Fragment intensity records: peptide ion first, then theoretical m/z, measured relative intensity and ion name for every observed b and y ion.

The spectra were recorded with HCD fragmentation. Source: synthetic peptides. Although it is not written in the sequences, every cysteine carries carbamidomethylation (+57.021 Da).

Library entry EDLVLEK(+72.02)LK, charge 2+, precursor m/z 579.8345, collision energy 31
-----
m/z = 147.113 intensity = 271 id = y1
m/z = 245.077 intensity = 584 id = b2
m/z = 260.197 intensity = 115 id = y2
m/z = 351.723 intensity = 8 id = y5²⁺
m/z = 358.161 intensity = 414 id = b3
m/z = 450.240 intensity = 6 id = b7²⁺
m/z = 457.229 intensity = 48 id = b4
m/z = 460.313 intensity = 215 id = y3
m/z = 570.313 intensity = 14 id = b5
m/z = 589.356 intensity = 399 id = y4
m/z = 702.440 intensity = 999 id = y5
m/z = 801.508 intensity = 481 id = y6
m/z = 914.592 intensity = 160 id = y7
m/z = 1012.556 intensity = 16 id = b8
m/z = 1029.619 intensity = 18 id = y8
-----

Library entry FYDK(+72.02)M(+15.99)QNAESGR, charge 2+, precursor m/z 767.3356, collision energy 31
-----
m/z = 175.119 intensity = 999 id = y1
m/z = 232.140 intensity = 57 id = y2
m/z = 311.139 intensity = 172 id = b2
m/z = 317.151 intensity = 33 id = y6²⁺
m/z = 319.172 intensity = 162 id = y3
m/z = 448.215 intensity = 68 id = y4
m/z = 451.192 intensity = 32 id = b6²⁺
m/z = 519.252 intensity = 88 id = y5
m/z = 554.756 intensity = 45 id = y9²⁺
m/z = 612.270 intensity = 99 id = y10²⁺
m/z = 633.295 intensity = 119 id = y6
m/z = 693.801 intensity = 11 id = y11²⁺
m/z = 761.354 intensity = 123 id = y7
m/z = 901.376 intensity = 12 id = b6
m/z = 908.389 intensity = 93 id = y8
m/z = 1223.532 intensity = 97 id = y10
-----

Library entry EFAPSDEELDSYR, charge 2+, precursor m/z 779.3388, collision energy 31
-----
m/z = 175.119 intensity = 119 id = y1
m/z = 277.118 intensity = 535 id = b2
m/z = 338.182 intensity = 55 id = y2
m/z = 348.155 intensity = 66 id = b3
m/z = 425.214 intensity = 321 id = y3
m/z = 445.208 intensity = 12 id = b4
m/z = 456.209 intensity = 16 id = y7²⁺
m/z = 540.241 intensity = 161 id = y4
m/z = 557.238 intensity = 7 id = y9²⁺
m/z = 605.765 intensity = 919 id = y10²⁺
m/z = 641.283 intensity = 113 id = y11²⁺
m/z = 653.325 intensity = 174 id = y5
m/z = 782.368 intensity = 186 id = y6
m/z = 905.352 intensity = 2 id = b8
m/z = 911.411 intensity = 228 id = y7
m/z = 1026.438 intensity = 247 id = y8
m/z = 1113.469 intensity = 465 id = y9
m/z = 1210.522 intensity = 999 id = y10
m/z = 1281.559 intensity = 139 id = y11
-----

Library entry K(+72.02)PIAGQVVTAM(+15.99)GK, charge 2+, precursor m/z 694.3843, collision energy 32
-----
m/z = 147.113 intensity = 359 id = y1
m/z = 204.134 intensity = 207 id = y2
m/z = 298.176 intensity = 588 id = b2
m/z = 351.170 intensity = 255 id = y3
m/z = 361.199 intensity = 66 id = y7²⁺
m/z = 411.260 intensity = 999 id = b3
m/z = 422.207 intensity = 283 id = y4
m/z = 433.261 intensity = 30 id = b8²⁺
m/z = 482.297 intensity = 456 id = b4
m/z = 483.785 intensity = 21 id = b9²⁺
m/z = 489.258 intensity = 92 id = y10²⁺
m/z = 519.303 intensity = 44 id = b10²⁺
m/z = 523.254 intensity = 460 id = y5
m/z = 592.821 intensity = 16 id = b11²⁺
m/z = 594.326 intensity = 769 id = y12²⁺
m/z = 622.323 intensity = 305 id = y6
m/z = 667.377 intensity = 200 id = b6
m/z = 721.391 intensity = 92 id = y7
m/z = 766.446 intensity = 58 id = b7
m/z = 849.450 intensity = 16 id = y8
m/z = 906.471 intensity = 358 id = y9
m/z = 966.562 intensity = 24 id = b9
m/z = 977.508 intensity = 492 id = y10
m/z = 1090.593 intensity = 275 id = y11
m/z = 1184.634 intensity = 99 id = b11
m/z = 1187.645 intensity = 100 id = y12
-----

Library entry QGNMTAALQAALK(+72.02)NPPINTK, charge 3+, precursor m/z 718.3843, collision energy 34
-----
m/z = 147.113 intensity = 54 id = y1
m/z = 181.605 intensity = 14 id = y3²⁺
m/z = 186.087 intensity = 27 id = b2
m/z = 248.160 intensity = 62 id = y2
m/z = 286.674 intensity = 9 id = y5²⁺
m/z = 300.130 intensity = 31 id = b3
m/z = 335.200 intensity = 63 id = y6²⁺
m/z = 362.203 intensity = 127 id = y3
m/z = 431.171 intensity = 15 id = b4
m/z = 475.287 intensity = 20 id = y4
m/z = 492.280 intensity = 13 id = y8²⁺
m/z = 532.218 intensity = 20 id = b5
m/z = 548.822 intensity = 11 id = y9²⁺
m/z = 572.340 intensity = 184 id = y5
m/z = 603.255 intensity = 47 id = b6
m/z = 669.393 intensity = 999 id = y6
m/z = 674.293 intensity = 170 id = b7
m/z = 783.436 intensity = 299 id = y7
m/z = 787.377 intensity = 72 id = b8
m/z = 915.435 intensity = 47 id = b9
m/z = 983.552 intensity = 135 id = y8
m/z = 986.472 intensity = 40 id = b10
m/z = 1057.510 intensity = 65 id = b11
m/z = 1096.636 intensity = 91 id = y9
m/z = 1167.673 intensity = 65 id = y10
m/z = 1170.594 intensity = 58 id = b12
m/z = 1238.710 intensity = 57 id = y11
m/z = 1366.769 intensity = 9 id = y12
-----

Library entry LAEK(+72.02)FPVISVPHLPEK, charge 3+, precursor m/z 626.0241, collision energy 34
-----
m/z = 147.113 intensity = 143 id = y1
m/z = 185.128 intensity = 245 id = b2
m/z = 276.155 intensity = 47 id = y2
m/z = 312.179 intensity = 44 id = y5²⁺
m/z = 314.171 intensity = 54 id = b3
m/z = 360.706 intensity = 205 id = y6²⁺
m/z = 373.208 intensity = 505 id = y3
m/z = 379.708 intensity = 52 id = b6²⁺
m/z = 410.240 intensity = 29 id = y7²⁺
m/z = 429.242 intensity = 47 id = b7²⁺
m/z = 486.292 intensity = 219 id = y4
m/z = 510.298 intensity = 41 id = y9²⁺
m/z = 514.287 intensity = 202 id = b4
m/z = 608.358 intensity = 143 id = y11²⁺
m/z = 623.351 intensity = 93 id = y5
m/z = 661.356 intensity = 358 id = b5
m/z = 681.893 intensity = 70 id = y12²⁺
m/z = 720.404 intensity = 999 id = y6
m/z = 758.408 intensity = 104 id = b6
m/z = 819.472 intensity = 82 id = y7
m/z = 857.477 intensity = 160 id = b7
m/z = 906.504 intensity = 373 id = y8
m/z = 1019.588 intensity = 366 id = y9
m/z = 1118.657 intensity = 103 id = y10
m/z = 1215.710 intensity = 324 id = y11
m/z = 1362.778 intensity = 40 id = y12
-----

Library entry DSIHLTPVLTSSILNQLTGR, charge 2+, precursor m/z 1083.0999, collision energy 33
-----
m/z = 175.119 intensity = 98 id = y1
m/z = 446.272 intensity = 37 id = y4
m/z = 453.209 intensity = 643 id = b4
m/z = 566.293 intensity = 280 id = b5
m/z = 667.341 intensity = 202 id = b6
m/z = 801.458 intensity = 48 id = y7
m/z = 925.528 intensity = 63 id = y17²⁺
m/z = 1001.574 intensity = 63 id = y9
m/z = 1189.654 intensity = 99 id = y11
m/z = 1302.738 intensity = 58 id = y12
m/z = 1401.806 intensity = 37 id = y13
m/z = 1498.859 intensity = 999 id = y14
m/z = 1599.906 intensity = 305 id = y15
m/z = 1712.990 intensity = 155 id = y16
-----

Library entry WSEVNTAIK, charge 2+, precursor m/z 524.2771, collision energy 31
-----
m/z = 147.113 intensity = 765 id = y1
m/z = 260.197 intensity = 256 id = y2
m/z = 274.119 intensity = 259 id = b2
m/z = 323.200 intensity = 17 id = y6²⁺
m/z = 331.234 intensity = 146 id = y3
m/z = 403.161 intensity = 31 id = b3
m/z = 432.282 intensity = 195 id = y4
m/z = 546.325 intensity = 450 id = y5
m/z = 645.393 intensity = 486 id = y6
m/z = 717.320 intensity = 10 id = b6
m/z = 774.436 intensity = 634 id = y7
m/z = 788.357 intensity = 17 id = b7
m/z = 861.468 intensity = 999 id = y8
-----

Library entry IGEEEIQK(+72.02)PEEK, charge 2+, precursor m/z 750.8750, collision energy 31
-----
m/z = 147.113 intensity = 999 id = y1
m/z = 171.113 intensity = 264 id = b2
m/z = 276.155 intensity = 214 id = y2
m/z = 300.155 intensity = 293 id = b3
m/z = 405.198 intensity = 20 id = y3
m/z = 429.198 intensity = 109 id = b4
m/z = 502.251 intensity = 780 id = y4
m/z = 548.780 intensity = 50 id = b9²⁺
m/z = 558.241 intensity = 141 id = b5
m/z = 671.325 intensity = 89 id = b6
m/z = 677.822 intensity = 9 id = b11²⁺
m/z = 694.333 intensity = 25 id = y11²⁺
m/z = 702.367 intensity = 361 id = y5
m/z = 830.425 intensity = 248 id = y6
m/z = 943.509 intensity = 185 id = y7
m/z = 999.499 intensity = 17 id = b8
m/z = 1072.552 intensity = 103 id = y8
m/z = 1096.552 intensity = 71 id = b9
m/z = 1201.595 intensity = 133 id = y9
m/z = 1225.595 intensity = 7 id = b10
m/z = 1330.637 intensity = 13 id = y10
m/z = 1387.659 intensity = 52 id = y11
-----

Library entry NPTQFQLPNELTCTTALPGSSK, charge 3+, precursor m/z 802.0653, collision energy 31
-----
m/z = 147.113 intensity = 286 id = y1
m/z = 161.092 intensity = 29 id = y3²⁺
m/z = 212.103 intensity = 221 id = b2
m/z = 234.145 intensity = 103 id = y2
m/z = 238.129 intensity = 9 id = y5²⁺
m/z = 313.151 intensity = 94 id = b3
m/z = 321.177 intensity = 49 id = y3
m/z = 378.198 intensity = 123 id = y4
m/z = 441.209 intensity = 246 id = b4
m/z = 475.251 intensity = 999 id = y5
m/z = 511.253 intensity = 78 id = y10²⁺
m/z = 561.777 intensity = 31 id = y11²⁺
m/z = 588.278 intensity = 87 id = b5
m/z = 588.335 intensity = 256 id = y6
m/z = 618.319 intensity = 57 id = y12²⁺
m/z = 716.336 intensity = 333 id = b6
m/z = 760.420 intensity = 116 id = y8
m/z = 829.420 intensity = 371 id = b7
m/z = 861.468 intensity = 136 id = y9
m/z = 926.473 intensity = 48 id = b8
m/z = 1021.498 intensity = 197 id = y10
m/z = 1040.516 intensity = 7 id = b9
m/z = 1122.546 intensity = 144 id = y11
m/z = 1169.559 intensity = 37 id = b10
m/z = 1235.630 intensity = 5 id = y12
m/z = 1282.643 intensity = 20 id = b11
-----

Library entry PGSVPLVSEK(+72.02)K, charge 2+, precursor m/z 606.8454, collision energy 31
-----
m/z = 147.113 intensity = 235 id = y1
m/z = 155.081 intensity = 335 id = b2
m/z = 242.114 intensity = 612 id = b3
m/z = 341.182 intensity = 244 id = b4
m/z = 347.229 intensity = 224 id = y2
m/z = 436.758 intensity = 81 id = y7²⁺
m/z = 438.235 intensity = 8 id = b5
m/z = 476.271 intensity = 56 id = y3
m/z = 533.793 intensity = 30 id = b10²⁺
m/z = 563.304 intensity = 234 id = y4
m/z = 650.387 intensity = 10 id = b7
m/z = 662.372 intensity = 118 id = y5
m/z = 737.419 intensity = 2 id = b8
m/z = 775.456 intensity = 65 id = y6
m/z = 866.462 intensity = 11 id = b9
m/z = 872.509 intensity = 999 id = y7
m/z = 971.577 intensity = 39 id = y8
m/z = 1058.609 intensity = 46 id = y9
m/z = 1115.631 intensity = 76 id = y10
-----

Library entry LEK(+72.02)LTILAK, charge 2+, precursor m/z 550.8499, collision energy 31
-----
m/z = 147.113 intensity = 892 id = y1
m/z = 218.150 intensity = 505 id = y2
m/z = 243.134 intensity = 554 id = b2
m/z = 331.234 intensity = 539 id = y3
m/z = 429.787 intensity = 178 id = y7²⁺
m/z = 443.250 intensity = 551 id = b3
m/z = 444.318 intensity = 299 id = y4
m/z = 494.308 intensity = 130 id = y8²⁺
m/z = 545.366 intensity = 722 id = y5
m/z = 556.334 intensity = 83 id = b4
m/z = 657.382 intensity = 61 id = b5
m/z = 658.450 intensity = 977 id = y6
m/z = 770.466 intensity = 27 id = b6
m/z = 858.566 intensity = 999 id = y7
m/z = 987.608 intensity = 350 id = y8
-----

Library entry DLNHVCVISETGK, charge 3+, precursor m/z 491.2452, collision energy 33
-----
m/z = 147.113 intensity = 171 id = y1
m/z = 204.134 intensity = 260 id = y2
m/z = 229.118 intensity = 100 id = b2
m/z = 261.132 intensity = 13 id = y5²⁺
m/z = 290.148 intensity = 9 id = b5²⁺
m/z = 305.182 intensity = 533 id = y3
m/z = 317.674 intensity = 18 id = y6²⁺
m/z = 343.161 intensity = 10 id = b3
m/z = 370.163 intensity = 67 id = b6²⁺
m/z = 419.697 intensity = 6 id = b7²⁺
m/z = 434.225 intensity = 97 id = y4
m/z = 480.220 intensity = 211 id = b4
m/z = 521.257 intensity = 999 id = y5
m/z = 565.287 intensity = 41 id = y10²⁺
m/z = 579.289 intensity = 307 id = b5
m/z = 622.309 intensity = 92 id = y11²⁺
m/z = 634.341 intensity = 456 id = y6
m/z = 678.851 intensity = 6 id = y12²⁺
m/z = 733.409 intensity = 119 id = y7
m/z = 739.319 intensity = 566 id = b6
m/z = 838.388 intensity = 257 id = b7
m/z = 893.440 intensity = 129 id = y8
m/z = 951.472 intensity = 12 id = b8
m/z = 992.508 intensity = 95 id = y9
-----